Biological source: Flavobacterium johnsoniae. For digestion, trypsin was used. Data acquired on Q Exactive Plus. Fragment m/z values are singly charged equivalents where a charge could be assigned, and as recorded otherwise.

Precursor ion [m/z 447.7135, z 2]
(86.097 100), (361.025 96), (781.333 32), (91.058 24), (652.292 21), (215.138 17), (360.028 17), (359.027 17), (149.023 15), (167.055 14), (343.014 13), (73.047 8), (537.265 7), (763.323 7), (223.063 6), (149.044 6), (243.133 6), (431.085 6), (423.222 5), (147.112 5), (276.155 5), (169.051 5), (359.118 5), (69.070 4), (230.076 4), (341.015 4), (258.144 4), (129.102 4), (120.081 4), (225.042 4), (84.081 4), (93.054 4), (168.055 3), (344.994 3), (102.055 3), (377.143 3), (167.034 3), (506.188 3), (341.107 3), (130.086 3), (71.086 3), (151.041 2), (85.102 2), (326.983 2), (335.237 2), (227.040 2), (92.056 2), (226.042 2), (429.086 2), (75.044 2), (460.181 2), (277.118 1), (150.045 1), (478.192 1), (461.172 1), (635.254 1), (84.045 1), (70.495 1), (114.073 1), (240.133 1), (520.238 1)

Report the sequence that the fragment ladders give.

The precursor at m/z 447.7135 with charge 2+ has a neutral mass of 893.412 Da.

The y series goes from the C-terminus, and its starting value is water plus a proton (19.018):
y1 147.112: +128.094 = K
y2 276.155: +129.043 = E
y3 423.222: +147.067 = F
y4 537.265: +114.043 = N
y5 652.292: +115.027 = D
y6 781.333: +129.041 = E
Spacing between the final y ion and MH+: 113.09 = L/I

The matching peptide is IEDNFEK; 893.413 Da is its calculated mass. The ladders do not distinguish L from I.

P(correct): 99%
Peaks accounted for:
mz,ion
84.045,imm E-H2O
84.081,imm K-NH3
86.097,imm L/I
102.055,imm E
120.081,imm F
129.102,y1-H2O
130.086,y1-NH3
147.112,y1
215.138,a2
230.076,int. DN
243.133,b2
258.144,y2-H2O
276.155,y2
277.118,int. FE
341.107,int. EDN-H2O
359.118,int. EDN
377.143,int. DNF
423.222,y3
506.188,int. EDNF
520.238,y4-NH3
537.265,y4
652.292,y5
763.323,y6-H2O
781.333,y6